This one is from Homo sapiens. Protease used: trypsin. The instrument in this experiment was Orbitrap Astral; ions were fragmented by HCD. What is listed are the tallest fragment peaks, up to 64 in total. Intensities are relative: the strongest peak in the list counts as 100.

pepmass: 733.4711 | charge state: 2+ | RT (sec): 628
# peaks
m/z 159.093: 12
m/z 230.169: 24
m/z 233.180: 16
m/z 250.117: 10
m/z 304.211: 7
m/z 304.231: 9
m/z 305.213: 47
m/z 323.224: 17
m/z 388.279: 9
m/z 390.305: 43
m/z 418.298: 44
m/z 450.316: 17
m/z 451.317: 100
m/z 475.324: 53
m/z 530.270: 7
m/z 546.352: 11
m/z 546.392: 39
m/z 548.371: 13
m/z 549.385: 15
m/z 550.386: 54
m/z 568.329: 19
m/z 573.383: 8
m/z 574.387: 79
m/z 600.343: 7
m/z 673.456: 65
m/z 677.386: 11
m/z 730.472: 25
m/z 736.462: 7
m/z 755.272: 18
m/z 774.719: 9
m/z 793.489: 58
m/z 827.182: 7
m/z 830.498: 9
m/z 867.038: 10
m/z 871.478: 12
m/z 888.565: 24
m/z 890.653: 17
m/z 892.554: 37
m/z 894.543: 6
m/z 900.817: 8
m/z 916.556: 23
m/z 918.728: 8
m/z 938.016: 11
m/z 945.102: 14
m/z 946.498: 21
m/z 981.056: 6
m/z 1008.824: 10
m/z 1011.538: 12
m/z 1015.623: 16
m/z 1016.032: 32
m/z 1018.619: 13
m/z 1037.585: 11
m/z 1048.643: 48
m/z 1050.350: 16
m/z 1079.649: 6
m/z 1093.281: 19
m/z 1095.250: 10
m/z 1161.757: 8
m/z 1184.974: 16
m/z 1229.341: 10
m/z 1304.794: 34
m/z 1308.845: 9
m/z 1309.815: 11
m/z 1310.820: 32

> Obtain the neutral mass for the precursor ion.
From (m/z − 1.00728) × 2 we get 1464.928 Da.

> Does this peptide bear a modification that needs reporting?
Yes. Present: a TMTpro tag on the N-terminus and a TMTpro tag on K8.

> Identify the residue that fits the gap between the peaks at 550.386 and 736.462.
The spacing of 186.076 matches tryptophan (W), whose residue mass is 186.079.

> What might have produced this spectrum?
#1 (+304.21)-IGVVGWVK(+304.21) - 0.99

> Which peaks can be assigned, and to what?
159.093 (immonium W), 305.213 (intact tag), 390.305 (a1), 418.298 (b1), 451.317 (y1), 475.324 (b2), 546.392 (a3), 550.386 (y2), 574.387 (b3), 673.456 (b4), 730.472 (b5), 736.462 (y3), 793.489 (y4), 888.565 (a6), 892.554 (y5), 916.556 (b6), 1015.623 (b7), 1048.643 (y7)

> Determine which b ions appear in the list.
b1, b2, b3, b4, b5, b6 and b7.

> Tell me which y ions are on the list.
y1, y2, y3, y4, y5 and y7.